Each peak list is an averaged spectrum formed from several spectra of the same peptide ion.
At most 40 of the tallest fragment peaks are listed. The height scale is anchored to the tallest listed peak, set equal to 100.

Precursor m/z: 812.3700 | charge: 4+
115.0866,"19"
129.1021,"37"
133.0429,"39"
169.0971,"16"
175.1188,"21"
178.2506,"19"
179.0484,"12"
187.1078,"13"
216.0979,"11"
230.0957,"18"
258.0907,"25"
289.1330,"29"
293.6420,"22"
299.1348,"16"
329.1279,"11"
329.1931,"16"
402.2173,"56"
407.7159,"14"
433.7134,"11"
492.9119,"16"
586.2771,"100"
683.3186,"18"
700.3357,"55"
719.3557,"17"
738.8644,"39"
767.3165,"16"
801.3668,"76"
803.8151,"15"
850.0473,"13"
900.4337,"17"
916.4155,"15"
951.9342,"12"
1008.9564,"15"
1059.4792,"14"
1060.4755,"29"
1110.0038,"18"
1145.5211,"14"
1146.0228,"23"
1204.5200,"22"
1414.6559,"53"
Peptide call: C[Carbamidomethyl]KLPSNPC[Carbamidomethyl]ATTNAC[Carbamidomethyl]EKPIGSC[Carbamidomethyl]VTNPC[Carbamidomethyl]GPR [98%]
Modified residues: carbamidomethylation on C1, carbamidomethylation on C8, carbamidomethylation on C14, carbamidomethylation on C21 and carbamidomethylation on C26; Elemental formula: C130H216N42O45S5; Calculated monoisotopic mass: 3245.4508 Da; Organism: Homo sapiens; Order not fixed by the main ion series: C1-K2, P4-C8, C14-K16, P17-I18, G19-S20, T23-N24, P25-C26, G27-P28
Ions assigned:
115.0866,"19" <?>
129.1021,"37" <?>
133.0429,"39" <a1>
169.0971,"16" <?>
175.1188,"21" <y1>
178.2506,"19" <?>
179.0484,"12" <?>
187.1078,"13" <?>
216.0979,"11" <internal TN>
230.0957,"18" <internal PC[Carbamidomethyl]-CO>
258.0907,"25" <internal PC[Carbamidomethyl]>
289.1330,"29" <b2>
293.6420,"22" <y5²⁺>
299.1348,"16" <internal PSN>
329.1279,"11" <internal PC[Carbamidomethyl]A>
329.1931,"16" <y3>
402.2173,"56" <b3>
407.7159,"14" <?>
433.7134,"11" <?>
492.9119,"16" <?>
586.2771,"100" <y5>
683.3186,"18" <b6-NH3>
700.3357,"55" <?>
719.3557,"17" <?>
738.8644,"39" <?>
767.3165,"16" <?>
801.3668,"76" <y7>
803.8151,"15" <?>
850.0473,"13" <?>
900.4337,"17" <y8>
916.4155,"15" <y16²⁺>
951.9342,"12" <y17²⁺>
1008.9564,"15" <y18²⁺>
1059.4792,"14" <y19²⁺>
1060.4755,"29" <y9>
1110.0038,"18" <y20²⁺>
1145.5211,"14" <y21²⁺>
1146.0228,"23" <y21²⁺ M+1>
1204.5200,"22" <y11>
1414.6559,"53" <y13>

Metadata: Species sampled: Homo sapiens. Fragmented using HCD.